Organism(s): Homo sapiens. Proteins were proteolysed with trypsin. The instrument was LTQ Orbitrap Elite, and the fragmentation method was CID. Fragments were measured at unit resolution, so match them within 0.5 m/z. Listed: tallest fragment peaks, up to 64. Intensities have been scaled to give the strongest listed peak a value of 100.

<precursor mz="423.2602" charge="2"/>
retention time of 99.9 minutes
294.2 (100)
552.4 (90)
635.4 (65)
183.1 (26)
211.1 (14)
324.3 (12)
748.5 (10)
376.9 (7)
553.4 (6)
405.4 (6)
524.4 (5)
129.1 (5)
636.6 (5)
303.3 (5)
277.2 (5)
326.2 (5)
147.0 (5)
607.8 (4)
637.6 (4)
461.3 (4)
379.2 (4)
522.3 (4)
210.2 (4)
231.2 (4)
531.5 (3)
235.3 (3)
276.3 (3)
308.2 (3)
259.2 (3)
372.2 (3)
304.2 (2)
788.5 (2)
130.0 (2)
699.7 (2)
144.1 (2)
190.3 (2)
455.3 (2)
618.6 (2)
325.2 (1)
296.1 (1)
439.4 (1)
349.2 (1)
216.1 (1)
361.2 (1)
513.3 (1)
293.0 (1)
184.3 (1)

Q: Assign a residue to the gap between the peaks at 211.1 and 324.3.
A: Here the gap is 113.2, a match for leucine or isoleucine (L/I) with its residue mass of 113.1.

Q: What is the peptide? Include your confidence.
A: PILLDFK (98%)

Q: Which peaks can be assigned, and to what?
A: 129.1 is y1-18 | 147.0 is y1 | 183.1 is a2 | 211.1 is b2 | 276.3 is y2-18 | 277.2 is y2-17 | 294.2 is y2 | 324.3 is b3 | 522.3 is y4 | 524.4 is a5 | 552.4 is b5 | 553.4 is b5+i | 635.4 is y5 | 636.6 is y5+i | 748.5 is y6

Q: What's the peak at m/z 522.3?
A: m/z 522.3 is y4: the last 4 residues (LDFK), charge 1+.